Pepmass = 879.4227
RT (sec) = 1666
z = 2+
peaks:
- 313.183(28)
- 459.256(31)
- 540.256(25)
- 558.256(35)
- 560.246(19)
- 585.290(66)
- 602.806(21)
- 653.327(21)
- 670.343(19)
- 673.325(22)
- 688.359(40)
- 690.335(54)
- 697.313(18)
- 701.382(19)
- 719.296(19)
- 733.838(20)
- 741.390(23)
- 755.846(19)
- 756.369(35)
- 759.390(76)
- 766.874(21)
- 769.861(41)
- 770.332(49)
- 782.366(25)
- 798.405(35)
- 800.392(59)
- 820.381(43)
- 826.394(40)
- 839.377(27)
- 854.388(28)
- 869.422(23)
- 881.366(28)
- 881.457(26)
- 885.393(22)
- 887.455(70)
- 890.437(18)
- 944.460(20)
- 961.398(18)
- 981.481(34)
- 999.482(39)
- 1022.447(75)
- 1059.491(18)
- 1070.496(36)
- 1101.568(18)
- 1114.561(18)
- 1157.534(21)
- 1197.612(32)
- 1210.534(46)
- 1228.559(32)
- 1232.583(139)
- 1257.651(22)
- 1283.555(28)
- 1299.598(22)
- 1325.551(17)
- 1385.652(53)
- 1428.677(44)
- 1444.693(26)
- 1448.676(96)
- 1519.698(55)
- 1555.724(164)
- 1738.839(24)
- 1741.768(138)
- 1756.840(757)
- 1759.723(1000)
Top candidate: IEDLNSQAQASAAQQLA
Match probability: 99%
Could also be: none
Modified residues: none | Calculated monoisotopic mass: 1756.8592 Da | Precursor mass error: -16.1 ppm | Protein match: Nascent polypeptide-associated complex subunit alpha (PDIGIT_LOCUS1399, A0A9W4XDZ3) | Position in protein: 108-124 | Neutral mass: 1756.831 Da
Fragment matches:
1555.724	b15
759.390	y8
887.455	y9
585.290	b5
800.392	b7
688.359	y7
999.482	b9
1070.496	b10
981.481	b9-H2O
1228.559	b12
459.256	y4
313.183	y3-H2O
854.388	b8-NH3
782.366	b7-H2O
741.390	y8-H2O
1299.598	b13
1157.534	b11
670.343	y7-H2O

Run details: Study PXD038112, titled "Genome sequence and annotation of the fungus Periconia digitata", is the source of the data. Derived from Periconia digitata. The sample: strain: Y3 (CNCM I-4278); material: mycelium. Digestion: trypsin. For these measurements the instrument was timsTOF Pro.